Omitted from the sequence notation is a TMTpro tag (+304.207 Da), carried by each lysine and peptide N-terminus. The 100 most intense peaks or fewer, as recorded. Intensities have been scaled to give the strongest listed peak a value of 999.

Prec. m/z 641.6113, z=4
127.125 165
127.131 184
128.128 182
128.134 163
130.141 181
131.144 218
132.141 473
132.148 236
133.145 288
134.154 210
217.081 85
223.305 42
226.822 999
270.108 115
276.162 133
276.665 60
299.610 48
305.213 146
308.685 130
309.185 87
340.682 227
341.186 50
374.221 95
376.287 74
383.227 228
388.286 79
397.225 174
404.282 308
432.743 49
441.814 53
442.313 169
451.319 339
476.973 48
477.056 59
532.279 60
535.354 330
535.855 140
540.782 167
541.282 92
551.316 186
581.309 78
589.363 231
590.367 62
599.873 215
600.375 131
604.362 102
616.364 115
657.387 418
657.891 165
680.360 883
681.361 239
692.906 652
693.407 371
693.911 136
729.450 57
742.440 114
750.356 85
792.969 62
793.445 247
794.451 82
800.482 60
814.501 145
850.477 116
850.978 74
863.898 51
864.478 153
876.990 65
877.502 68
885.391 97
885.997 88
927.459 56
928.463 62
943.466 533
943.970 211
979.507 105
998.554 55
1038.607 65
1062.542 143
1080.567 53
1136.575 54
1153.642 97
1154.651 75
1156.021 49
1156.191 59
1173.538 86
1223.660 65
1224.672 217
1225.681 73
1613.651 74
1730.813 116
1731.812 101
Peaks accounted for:
451.319  y1
442.313  y2++
535.354  y3++
599.873  y4++
657.387  y5++
692.906  y6++
742.440  y7++
792.969  y8++
850.477  y9++
885.997  y10++
404.282  b1
551.316  b2
680.360  b3
793.445  b4
864.478  b5
979.507  b6
876.990  y10-H2O++
998.554  y12-NH3++
616.364  b3-CH4SO
729.450  b4-CH4SO
800.482  b5-CH4SO
1062.542  b7-H2O
376.287  a1
217.081  internal-DT
305.213  intact tag
127.125  reporter
127.131  reporter
128.128  reporter
128.134  reporter
130.141  reporter
131.144  reporter
132.141  reporter
132.148  reporter
133.145  reporter
134.154  reporter
535.855  y3++ isotope
600.375  y4++ isotope
657.891  y5++ isotope
681.361  b3 isotope
693.407  y6++ isotope
693.911  y6++ 2nd isotope
794.451  b4 isotope
850.978  y9++ isotope
Peptide matches: {"VM[+15.9949]EIADTVADEWKK": 0.99}
Chemical formula: C96[13C]21H190N20[15N]6O34S
Theoretical neutral mass: 2562.4185 Da
Mass error: -0.9 ppm
Bonds covered: 13 of 13
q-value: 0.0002
Neutral mass: 2562.416 Da
Residues the ladder does not order: none

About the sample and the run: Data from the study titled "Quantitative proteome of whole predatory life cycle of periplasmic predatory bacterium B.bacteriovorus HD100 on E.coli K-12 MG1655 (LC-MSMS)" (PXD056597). The sample under study is from Bdellovibrio bacteriovorus HD100. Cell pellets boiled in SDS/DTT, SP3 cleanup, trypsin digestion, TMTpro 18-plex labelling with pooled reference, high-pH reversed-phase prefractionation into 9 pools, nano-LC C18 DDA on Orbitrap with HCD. Conditions of this sample: strain: HD100 and K-12 MG1655; material: cell pellet; genotype: wild type; medium: Ca/HEPES buffer. Proteolysis was carried out with trypsin. Acquisition instrument: Orbitrap Fusion Lumos.